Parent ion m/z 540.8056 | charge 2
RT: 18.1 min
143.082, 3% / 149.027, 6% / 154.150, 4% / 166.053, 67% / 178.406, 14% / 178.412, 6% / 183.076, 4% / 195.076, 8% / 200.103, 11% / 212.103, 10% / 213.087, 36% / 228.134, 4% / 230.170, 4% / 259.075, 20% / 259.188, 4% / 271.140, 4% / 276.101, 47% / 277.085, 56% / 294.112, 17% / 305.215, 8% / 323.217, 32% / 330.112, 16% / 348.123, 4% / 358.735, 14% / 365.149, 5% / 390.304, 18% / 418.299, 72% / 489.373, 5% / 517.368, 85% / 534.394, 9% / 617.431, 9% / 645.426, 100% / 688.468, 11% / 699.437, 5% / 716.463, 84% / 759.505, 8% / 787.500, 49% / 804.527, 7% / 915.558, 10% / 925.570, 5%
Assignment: [TMTpro]-LVQAAQM[Oxidation]
Assignment confidence: 99%
Elemental formula: C40[13C]7H82N10[15N]2O14S
Monoisotopic mass: 1079.5970 Da
Mass error: -0.3 ppm
Order not fixed by the main ion series: none
Fragment assignments:
  143.08 internal-AA
  166.05 y1
  200.10 internal-QA
  228.13 internal-VQ
  271.14 internal-QAA
  276.10 y2-H2O
  277.09 y2-NH3
  294.11 y2
  305.22 tag ion
  348.12 y3-NH3
  365.15 y3
  390.30 a1
  418.30 b1
  489.37 a2
  517.37 b2
  617.43 a3
  645.43 b3
  688.47 a4
  699.44 b4-NH3
  716.46 b4
  759.51 a5
  787.50 b5
  915.56 b6

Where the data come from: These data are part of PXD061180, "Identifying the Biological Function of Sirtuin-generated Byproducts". Species of origin: Homo sapiens. Sample details: strain: HCT116; material: cell lysate; extract: soluble fraction after 48-58 °C heat gradient; multiplexed treatments: water control, O-acetyl-ADP-ribose, ADP-ribose, nicotinamide, NAD, AMP (1 mM each). Digested with trypsin. Which instrument and fragmentation? Orbitrap Fusion Lumos and HCD.